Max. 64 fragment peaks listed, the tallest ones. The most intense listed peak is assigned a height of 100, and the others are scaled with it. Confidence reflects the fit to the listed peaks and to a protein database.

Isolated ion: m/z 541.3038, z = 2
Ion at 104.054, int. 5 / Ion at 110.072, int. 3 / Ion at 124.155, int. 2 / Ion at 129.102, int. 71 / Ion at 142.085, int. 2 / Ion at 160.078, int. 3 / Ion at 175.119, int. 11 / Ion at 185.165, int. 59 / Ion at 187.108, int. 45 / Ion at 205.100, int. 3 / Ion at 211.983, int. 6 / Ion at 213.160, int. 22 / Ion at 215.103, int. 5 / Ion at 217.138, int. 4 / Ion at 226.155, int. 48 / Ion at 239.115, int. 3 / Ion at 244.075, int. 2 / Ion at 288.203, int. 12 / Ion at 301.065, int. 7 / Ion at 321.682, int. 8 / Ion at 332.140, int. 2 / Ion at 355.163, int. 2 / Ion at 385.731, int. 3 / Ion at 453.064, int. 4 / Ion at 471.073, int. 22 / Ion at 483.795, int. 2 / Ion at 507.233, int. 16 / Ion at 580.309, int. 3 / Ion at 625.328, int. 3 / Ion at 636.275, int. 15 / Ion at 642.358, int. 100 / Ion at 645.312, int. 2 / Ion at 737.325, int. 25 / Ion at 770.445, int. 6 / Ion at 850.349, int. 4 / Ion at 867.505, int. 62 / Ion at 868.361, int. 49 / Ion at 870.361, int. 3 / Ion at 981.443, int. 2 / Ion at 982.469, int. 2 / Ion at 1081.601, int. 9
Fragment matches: 175.119 is y1; 288.203 is y2; 642.358 is y5; 321.682 is y5^2+; 770.445 is y6; 385.731 is y6^2+; 867.505 is y7; 483.795 is y8^2+; 215.103 is b2; 625.328 is y5-NH3; 187.108 is a2; 1081.601 is precursor; 355.163 is int. PQE; 580.309 is int. PKPQE
Match: DVPKPQEIR
Match confidence: 99%
Precursor mass error: +0.3 ppm; Share of listed intensity explained: 41%; Observed mass: 1080.593 Da

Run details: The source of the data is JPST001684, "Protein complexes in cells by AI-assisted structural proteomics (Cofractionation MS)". Sample origin: Bacillus subtilis subsp. subtilis str. 168. The enzyme used for digestion was trypsin. Instrument of acquisition: Q Exactive.